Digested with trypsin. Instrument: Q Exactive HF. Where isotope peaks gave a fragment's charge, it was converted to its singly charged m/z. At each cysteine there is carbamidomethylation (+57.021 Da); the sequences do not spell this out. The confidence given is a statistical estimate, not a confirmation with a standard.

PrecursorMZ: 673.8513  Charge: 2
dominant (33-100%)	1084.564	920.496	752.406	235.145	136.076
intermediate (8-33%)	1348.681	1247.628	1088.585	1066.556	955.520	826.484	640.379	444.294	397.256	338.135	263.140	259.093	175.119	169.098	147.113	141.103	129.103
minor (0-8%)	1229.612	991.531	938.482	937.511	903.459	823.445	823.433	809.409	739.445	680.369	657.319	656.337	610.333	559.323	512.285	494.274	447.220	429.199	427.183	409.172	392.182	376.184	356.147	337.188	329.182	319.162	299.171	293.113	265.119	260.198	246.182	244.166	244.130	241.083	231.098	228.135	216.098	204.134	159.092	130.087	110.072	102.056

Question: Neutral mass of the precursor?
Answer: The expression (m/z − 1.00728) × 2 evaluates to 1345.688 Da.

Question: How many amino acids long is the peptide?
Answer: It has 11 residues.

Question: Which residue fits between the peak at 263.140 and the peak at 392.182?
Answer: The difference is 129.042, which corresponds to glutamate (E), residue mass 129.043.

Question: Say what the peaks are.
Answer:
- a2, 235.145
- y9, 1084.564
- Y immonium, 136.076
- b2, 263.140
- y10, 1247.628
- y9-H2O, 1066.556
- y8, 955.520
- y1, 147.113
- y7, 826.484
- y3, 397.256
- y1-H2O, 129.103
- y5, 640.379
- y4, 512.285
- y2, 260.198
- y1-NH3, 130.087
- y10-H2O, 1229.612
- y6, 739.445
- b3, 392.182
- y4-H2O, 494.274
- H immonium, 110.072
- y8-H2O, 937.511
- E immonium, 102.056

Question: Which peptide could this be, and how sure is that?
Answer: VYEESVKDHLK (99%)

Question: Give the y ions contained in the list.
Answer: y1, y2, y3, y4, y5, y6, y7, y8, y9 and y10.

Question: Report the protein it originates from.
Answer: Ketol-acid reductoisomerase (NADP(+)) (ilvC, A0ABY3YYL1), residues 89 to 99.